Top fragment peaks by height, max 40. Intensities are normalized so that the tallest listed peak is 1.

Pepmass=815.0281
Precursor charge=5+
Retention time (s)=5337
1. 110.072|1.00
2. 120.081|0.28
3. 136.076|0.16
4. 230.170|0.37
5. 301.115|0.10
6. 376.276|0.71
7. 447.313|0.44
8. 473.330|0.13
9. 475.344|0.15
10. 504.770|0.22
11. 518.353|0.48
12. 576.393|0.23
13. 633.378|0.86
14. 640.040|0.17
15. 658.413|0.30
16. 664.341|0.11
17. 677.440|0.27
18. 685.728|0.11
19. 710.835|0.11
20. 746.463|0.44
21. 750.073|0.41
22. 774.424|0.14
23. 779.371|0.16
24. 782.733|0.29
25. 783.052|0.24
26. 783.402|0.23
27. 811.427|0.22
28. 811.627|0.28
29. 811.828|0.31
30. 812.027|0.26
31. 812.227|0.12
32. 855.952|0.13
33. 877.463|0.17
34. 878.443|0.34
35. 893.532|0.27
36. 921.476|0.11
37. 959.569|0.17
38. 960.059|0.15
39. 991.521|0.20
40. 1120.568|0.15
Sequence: (tmt)-GK(tmt)WEK(tmt)PFEVEHTTEEDFHVDEHTTVK(tmt)
Probability correct: 0.90
Molecular formula: C173[13C]16H284N40[15N]4O55; Theoretical neutral mass: 4070.1197 Da; Precursor mass error: -3.8 ppm; Bonds covered: 8 of 25; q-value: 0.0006; Observed mass: 4070.104 Da; Residues whose order the peaks leave open: G1-E4, K5-E10, T12-D16, F17-H22
Assigned peaks: 110.072 imm(H), 120.081 imm(F), 230.170 intact tag, 376.276 y1+, 475.344 y2+, 576.393 y3+, 640.040 b10+++, 677.440 y4+, 685.728 b11+++, 811.427 prec-H2O^5, 811.627 prec-NH3^5, 811.828 prec-NH3^5 M+1, 812.027 prec-NH3^5 M+2, 812.227 prec-NH3^5 M+3, 877.463 b16+++, 959.569 b4+

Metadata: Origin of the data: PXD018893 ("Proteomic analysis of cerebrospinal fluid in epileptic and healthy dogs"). The sample analysed here came from Canis lupus familiaris. CSF proteins (35 µg) reduced, alkylated, acetone-precipitated, trypsin-digested, TMT sixplex labelled with pooled internal standard; nanoLC on 50 cm PepMap C18, 120 min gradient, Q Exactive Plus positive mode DDA Top8 with HCD. Proteins were proteolysed with trypsin. The instrument used was Q Exactive Plus.